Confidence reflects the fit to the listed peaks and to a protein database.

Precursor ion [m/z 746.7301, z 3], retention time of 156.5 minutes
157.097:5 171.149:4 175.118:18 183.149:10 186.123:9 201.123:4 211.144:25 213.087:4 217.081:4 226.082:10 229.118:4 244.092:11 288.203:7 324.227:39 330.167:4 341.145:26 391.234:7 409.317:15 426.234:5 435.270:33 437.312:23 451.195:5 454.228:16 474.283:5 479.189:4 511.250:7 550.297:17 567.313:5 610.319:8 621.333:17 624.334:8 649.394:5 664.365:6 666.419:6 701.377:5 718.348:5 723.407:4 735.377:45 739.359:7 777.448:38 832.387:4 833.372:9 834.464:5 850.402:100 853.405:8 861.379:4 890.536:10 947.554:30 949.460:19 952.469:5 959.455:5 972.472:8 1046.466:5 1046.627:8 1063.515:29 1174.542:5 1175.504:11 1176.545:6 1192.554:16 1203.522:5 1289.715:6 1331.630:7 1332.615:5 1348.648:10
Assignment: LPLIPDQIGVENVDNADFLR
Confidence: 99%
Modifications: none; Molecular formula: C100H160N26O32; Calculated monoisotopic mass: 2237.1692 Da; Intensity explained: 78%; Backbone bonds with an ion: 17 of 19; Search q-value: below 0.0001; Source protein: E4 ubiquitin-protein ligase UFD2 (UFD2, P54860); Protein's organism: Saccharomyces cerevisiae; Neutral mass: 2237.168 Da; Order not fixed by the main ion series: L1-P2, P5-D6
Annotated peaks: 850.402 -> y7, 735.377 -> y6, 324.227 -> b3, 777.448 -> b7, 435.270 -> y3, 947.554 -> b9, 1063.515 -> y9, 341.145 -> internal-PDQ, 211.144 -> b2, 437.312 -> b4, 175.118 -> y1, 621.333 -> y5, 550.297 -> y4, 1192.554 -> y10, 454.228 -> internal-IPDQ, 409.317 -> a4, 244.092 -> internal-DQ, 183.149 -> a2, 890.536 -> b8, 1348.648 -> y12, 833.372 -> y7-NH3, 1046.627 -> b10, 610.319 -> internal-PDQIGV, 1331.630 -> y12-NH3, 288.203 -> y2, 511.250 -> internal-PDQIG, 1289.715 -> b12, 664.365 -> internal-PLIPDQ, 649.394 -> b6, 718.348 -> y6-NH3, 157.097 -> internal-GV, 1174.542 -> y10-H2O, 213.087 -> internal-PD, 229.118 -> internal-VE, 201.123 -> internal-VE-CO, 832.387 -> y7-H2O

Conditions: Species sampled: Saccharomyces cerevisiae. Sample conditions: material: whole cell lysate, affinity pulldown eluate; medium: YPD; time: mid-exponential phase. enzyme=trypsin. The measurements were made on Q Exactive.